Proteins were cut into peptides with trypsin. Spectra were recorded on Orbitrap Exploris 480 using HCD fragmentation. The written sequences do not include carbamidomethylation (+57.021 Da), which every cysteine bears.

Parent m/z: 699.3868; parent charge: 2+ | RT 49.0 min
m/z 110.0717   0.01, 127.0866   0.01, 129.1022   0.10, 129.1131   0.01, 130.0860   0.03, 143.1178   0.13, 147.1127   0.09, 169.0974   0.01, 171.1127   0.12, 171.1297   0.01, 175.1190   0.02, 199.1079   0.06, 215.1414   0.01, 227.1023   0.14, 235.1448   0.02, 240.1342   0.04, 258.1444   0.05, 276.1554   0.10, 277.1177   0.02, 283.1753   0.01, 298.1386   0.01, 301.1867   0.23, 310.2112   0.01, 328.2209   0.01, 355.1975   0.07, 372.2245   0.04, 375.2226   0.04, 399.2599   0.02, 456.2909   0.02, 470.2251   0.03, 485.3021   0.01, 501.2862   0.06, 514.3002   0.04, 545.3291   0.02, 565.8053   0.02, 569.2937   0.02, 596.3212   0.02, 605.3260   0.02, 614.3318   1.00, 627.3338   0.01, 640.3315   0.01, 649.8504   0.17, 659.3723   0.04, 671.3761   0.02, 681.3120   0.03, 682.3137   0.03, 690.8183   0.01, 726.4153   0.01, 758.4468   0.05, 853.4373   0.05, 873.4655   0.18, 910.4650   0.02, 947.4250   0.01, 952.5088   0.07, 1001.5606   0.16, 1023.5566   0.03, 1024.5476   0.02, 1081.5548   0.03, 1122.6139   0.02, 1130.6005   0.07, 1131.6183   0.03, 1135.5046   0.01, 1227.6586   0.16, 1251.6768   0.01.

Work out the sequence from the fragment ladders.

Charge 2+ and m/z 699.3868 put the neutral mass of the precursor at 1396.759 Da.

Here is the y series, read from the C-terminus and starting from water plus a proton (19.018):
y1 147.1127: +128.0949 = K
y2 276.1554: +129.0427 = E
y3 375.2226: +99.0672 = V
y5 545.3291: +170.1065 = a gap, perhaps A + V, or G + L/I
y6 659.3723: +114.0432 = N
y7 758.4468: +99.0745 = V
y8 873.4655: +115.0187 = D
y9 1001.5606: +128.0951 = K
y10 1130.6005: +129.0399 = E
y11 1227.6586: +97.0581 = P
From the last y ion to the whole peptide (MH+): 170.11 = a gap, perhaps A + V, or G + L/I

b series, reading in from the N-terminus, initial value a proton (1.007):
b2 171.1127: +170.1054 = a gap, perhaps A + V, or G + L/I
b ion 640.3315: +469.2188 = a gap, not read here
b ion 853.4373: +213.1058 = a gap, perhaps G + R, or N + V
b ion 910.4650: +57.0277 = G
b ion 1023.5566: +113.0916 = L/I
b ion 1122.6139: +99.0573 = V
Remainder from the last b ion to MH+ minus water: 257.14 = a gap, perhaps E + K, or R + T

That gives <gap 170.1054>PEKDVNGLVEK; these steps do not settle the rest. Any L could be I.

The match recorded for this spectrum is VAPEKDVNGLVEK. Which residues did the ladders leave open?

VA weighs 170.106, for the gap of 170.1054.
Calculated mass 1396.756 Da; observed 1396.759 Da.

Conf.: very strong
Annotation: 129.1022: y1-H2O | 130.0860: y1-NH3 | 143.1178: a2 | 147.1127: y1 | 169.0974: AP internal | 171.1127: b2 | 199.1079: PE-CO internal | 227.1023: PE internal | 258.1444: y2-H2O | 276.1554: y2 | 298.1386: APE internal | 355.1975: PEK internal | 375.2226: y3 | 470.2251: PEKD internal | 501.2862: y9 2+ | 545.3291: y5 | 565.8053: y10 2+ | 569.2937: PEKDV internal | 605.3260: y11-H2O 2+ | 614.3318: y11 2+ | 640.3315: b6 | 649.8504: y12 2+ | 659.3723: y6 | 758.4468: y7 | 853.4373: b8 | 873.4655: y8 | 910.4650: b9 | 1001.5606: y9 | 1023.5566: b10 | 1122.6139: b11 | 1130.6005: y10 | 1227.6586: y11